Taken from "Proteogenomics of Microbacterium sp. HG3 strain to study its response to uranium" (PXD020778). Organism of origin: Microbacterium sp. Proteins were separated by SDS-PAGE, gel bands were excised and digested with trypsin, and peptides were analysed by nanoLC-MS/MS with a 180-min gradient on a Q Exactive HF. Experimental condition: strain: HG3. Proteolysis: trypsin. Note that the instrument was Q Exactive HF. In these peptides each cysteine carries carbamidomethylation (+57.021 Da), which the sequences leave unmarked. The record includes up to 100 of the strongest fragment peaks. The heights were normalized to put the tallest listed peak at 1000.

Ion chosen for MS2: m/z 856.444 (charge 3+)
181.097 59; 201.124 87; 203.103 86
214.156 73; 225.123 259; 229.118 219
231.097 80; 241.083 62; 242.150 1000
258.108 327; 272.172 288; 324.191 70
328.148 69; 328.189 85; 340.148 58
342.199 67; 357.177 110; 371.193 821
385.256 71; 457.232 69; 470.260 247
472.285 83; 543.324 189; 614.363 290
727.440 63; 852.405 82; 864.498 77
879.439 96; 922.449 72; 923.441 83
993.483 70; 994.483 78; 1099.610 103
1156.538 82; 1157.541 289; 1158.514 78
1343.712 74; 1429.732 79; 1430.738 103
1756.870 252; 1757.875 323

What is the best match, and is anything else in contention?
IQEVLDLPTESQDDEKIAASLPR
Confidence: confident, 99%
Other possibilities: none

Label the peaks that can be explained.
242.15: b2 | 371.19: b3 | 258.11: int. QE | 1757.88: y16 isotope | 614.36: y6 | 272.17: y2 | 225.12: b2-NH3 | 1756.87: y16 | 470.26: b4 | 229.12: int. EV | 543.32: y5 | 357.18: int. QEV | 1099.61: y10 | 1430.74: y13 isotope | 201.12: int. SL | 203.10: int. TE-CO | 328.19: int. VLD | 472.29: y4 | 231.10: int. TE | 1429.73: y13 | 214.16: a2 | 385.26: y3 | 324.19: int. EVL-H2O | 328.15: int. PTE | 457.23: int. EVLD | 342.20: int. EVL | 727.44: y7

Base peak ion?
m/z 242.150 = b2; the first 2 residues (IQ), charge 1+.